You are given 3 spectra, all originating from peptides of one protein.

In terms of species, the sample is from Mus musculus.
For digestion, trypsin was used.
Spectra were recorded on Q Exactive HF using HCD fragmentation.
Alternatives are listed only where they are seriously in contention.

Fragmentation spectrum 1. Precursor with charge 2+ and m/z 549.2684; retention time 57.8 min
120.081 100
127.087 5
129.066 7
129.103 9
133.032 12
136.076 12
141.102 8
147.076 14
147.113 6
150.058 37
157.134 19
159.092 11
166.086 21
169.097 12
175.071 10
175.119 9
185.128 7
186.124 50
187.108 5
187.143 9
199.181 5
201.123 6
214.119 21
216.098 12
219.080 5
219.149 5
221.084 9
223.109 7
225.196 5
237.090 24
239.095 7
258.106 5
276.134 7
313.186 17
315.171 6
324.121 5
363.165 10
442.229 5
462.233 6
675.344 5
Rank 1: NVVSQFVSSM
Posterior probability: 0.99
Fragment annotation: 120.081 = Imm-F, 147.076 = internal SS-CO, 150.058 = y1, 169.097 = internal VS-H2O, 175.071 = internal SS, 186.124 = a2, 187.108 = internal VS, 214.119 = b2, 216.098 = internal SQ, 219.080 = y2-H2O, 237.090 = y2, 276.134 = internal QF, 313.186 = b3, 324.121 = y3, 363.165 = internal SQF, 462.233 = internal VSQF, 675.344 = b6

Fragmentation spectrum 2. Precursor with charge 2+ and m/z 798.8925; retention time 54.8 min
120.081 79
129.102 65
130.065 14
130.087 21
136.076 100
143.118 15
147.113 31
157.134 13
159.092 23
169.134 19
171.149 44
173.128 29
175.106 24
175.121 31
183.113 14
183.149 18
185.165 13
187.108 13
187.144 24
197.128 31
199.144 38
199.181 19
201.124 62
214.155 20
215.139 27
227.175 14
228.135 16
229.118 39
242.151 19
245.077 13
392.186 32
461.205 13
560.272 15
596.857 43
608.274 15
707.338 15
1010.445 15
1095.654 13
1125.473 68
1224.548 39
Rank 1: VPAYEFTSDDVVVVG
Posterior probability: 0.99
Fragment annotation: 120.081 = Imm-F, 136.076 = Imm-Y, 169.134 = a2, 175.106 = y2, 197.128 = b2, 461.205 = internal PAYE, 560.272 = b5, 608.274 = internal PAYEF, 707.338 = b6, 1010.445 = b9, 1125.473 = b10, 1224.548 = b11

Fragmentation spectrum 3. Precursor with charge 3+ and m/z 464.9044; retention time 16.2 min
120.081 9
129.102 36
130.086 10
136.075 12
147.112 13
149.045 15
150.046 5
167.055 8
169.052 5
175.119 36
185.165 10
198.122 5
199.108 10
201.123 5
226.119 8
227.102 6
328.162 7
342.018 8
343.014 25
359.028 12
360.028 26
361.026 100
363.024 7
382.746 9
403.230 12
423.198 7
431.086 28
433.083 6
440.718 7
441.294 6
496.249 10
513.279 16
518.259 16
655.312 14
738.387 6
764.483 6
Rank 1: QLRDPQHDLDR
Posterior probability: 0.99
Fragment annotation: 175.119 = y1, 328.162 = y5^2, 403.230 = y3, 440.718 = y7^2, 496.249 = b4-NH3, 513.279 = b4, 518.259 = y4, 655.312 = y5, 738.387 = b6

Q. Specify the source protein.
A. Cytochrome b-c1 complex subunit Rieske, mitochondrial (Uqcrfs1, Q9CR68).

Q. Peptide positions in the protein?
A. NVVSQFVSSM (131-140), QLRDPQHDLDR (194-204), VPAYEFTSDDVVVVG (260-274).

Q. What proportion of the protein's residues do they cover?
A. The coverage comes to 36 of 274 residues, or 13%.